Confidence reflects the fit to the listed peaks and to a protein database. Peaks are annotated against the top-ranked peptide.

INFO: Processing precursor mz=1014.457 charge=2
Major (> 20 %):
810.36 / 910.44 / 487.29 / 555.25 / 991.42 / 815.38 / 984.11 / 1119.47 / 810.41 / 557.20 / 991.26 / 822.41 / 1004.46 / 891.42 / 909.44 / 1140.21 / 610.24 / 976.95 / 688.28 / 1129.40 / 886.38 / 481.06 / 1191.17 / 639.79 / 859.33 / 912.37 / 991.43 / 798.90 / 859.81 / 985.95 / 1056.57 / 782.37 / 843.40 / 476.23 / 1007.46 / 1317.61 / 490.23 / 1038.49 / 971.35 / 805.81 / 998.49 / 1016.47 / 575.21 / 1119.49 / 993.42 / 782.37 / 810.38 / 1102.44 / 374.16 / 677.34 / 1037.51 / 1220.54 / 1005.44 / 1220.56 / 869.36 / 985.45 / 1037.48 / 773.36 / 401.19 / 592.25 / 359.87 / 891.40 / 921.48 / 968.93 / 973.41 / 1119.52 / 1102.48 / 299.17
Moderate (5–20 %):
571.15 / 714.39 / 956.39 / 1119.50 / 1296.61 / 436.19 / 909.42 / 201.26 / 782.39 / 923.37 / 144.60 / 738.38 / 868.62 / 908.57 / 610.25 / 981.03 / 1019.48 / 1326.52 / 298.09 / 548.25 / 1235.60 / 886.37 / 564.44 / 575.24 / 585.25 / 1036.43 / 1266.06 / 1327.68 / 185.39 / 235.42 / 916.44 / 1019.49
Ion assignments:
476.23	y4
991.42	y9
1119.49	y10 +Q
1317.61	y12 +VV
610.24	b6
810.36	b8 +TV
909.44	b9 +V
1037.48	b10 +Q
1235.60	b12 +PT
973.41	y9-18
1102.44	y10-17
592.25	b6-18
891.42	b9-18
1019.48	b10-18
782.37	a8
1005.44	precursor-18(2+)
1038.49	b10 iso1
Peptide matches: {"SSQGSYTVVQPTDDSLEQS": "90%"}
PTMs: none | Backbone bonds with an ion: 7 of 18 | Neutral mass: 2026.899 Da

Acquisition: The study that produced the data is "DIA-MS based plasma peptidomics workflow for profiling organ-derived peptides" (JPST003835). Biological source: Mus musculus. The sample: material: cerebellum; extract: endogenous peptide extract. Which protease was used? None; the peptides were measured undigested. The measurements were made on timsTOF HT.